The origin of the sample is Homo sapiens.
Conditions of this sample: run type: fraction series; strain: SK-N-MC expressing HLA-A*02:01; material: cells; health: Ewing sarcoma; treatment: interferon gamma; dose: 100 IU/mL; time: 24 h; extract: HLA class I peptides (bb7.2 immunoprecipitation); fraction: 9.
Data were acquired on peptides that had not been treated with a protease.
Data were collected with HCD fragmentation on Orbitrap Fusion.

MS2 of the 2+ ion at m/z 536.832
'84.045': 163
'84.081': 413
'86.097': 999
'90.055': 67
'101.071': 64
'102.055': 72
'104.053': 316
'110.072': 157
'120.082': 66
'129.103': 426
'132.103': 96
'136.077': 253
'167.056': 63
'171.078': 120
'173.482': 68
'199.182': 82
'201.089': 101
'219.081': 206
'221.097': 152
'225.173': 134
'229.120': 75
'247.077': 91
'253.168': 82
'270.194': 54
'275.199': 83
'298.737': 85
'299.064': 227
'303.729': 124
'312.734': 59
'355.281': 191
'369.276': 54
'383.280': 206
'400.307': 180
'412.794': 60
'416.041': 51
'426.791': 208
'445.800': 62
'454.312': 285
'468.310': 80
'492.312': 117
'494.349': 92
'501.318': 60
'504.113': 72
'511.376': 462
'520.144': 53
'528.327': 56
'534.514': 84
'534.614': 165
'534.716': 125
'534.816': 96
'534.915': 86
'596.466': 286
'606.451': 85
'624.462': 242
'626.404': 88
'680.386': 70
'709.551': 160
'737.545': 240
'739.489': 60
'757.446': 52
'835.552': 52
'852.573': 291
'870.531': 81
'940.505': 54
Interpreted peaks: {"90.055": "y1 +A", "221.097": "y2 +M", "270.194": "b2 +RL", "383.280": "b3 +L", "511.376": "b4 +K", "624.462": "b5 +I", "312.734": "b5^2", "737.545": "b6 +L", "369.276": "b6^2", "852.573": "b7 +D", "426.791": "b7^2", "492.312": "b8^2 +M", "253.168": "b2-NH3", "494.349": "b4-NH3", "606.451": "b5-H2O", "303.729": "b5-H2O^2", "835.552": "b7-NH3", "355.281": "a3", "596.466": "a5", "709.551": "a6", "528.327": "precursor-NH3^2", "219.081": "internal DM-CO", "229.120": "internal LD", "247.077": "internal DM", "84.081": "immonium K-NH3", "86.097": "immonium L/I", "104.053": "immonium M"}
Interpretation: RLLKILDMA
How sure: almost certain
Mods: none
Formula: C48H89N13O12S
Calculated monoisotopic mass: 1071.6474 Da
Share of listed intensity explained: 57%
Cleavages seen: 7 of 8
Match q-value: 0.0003
Organism: Homo sapiens
Precursor neutral mass: 1071.649 Da
Order taken from the database: R1-L2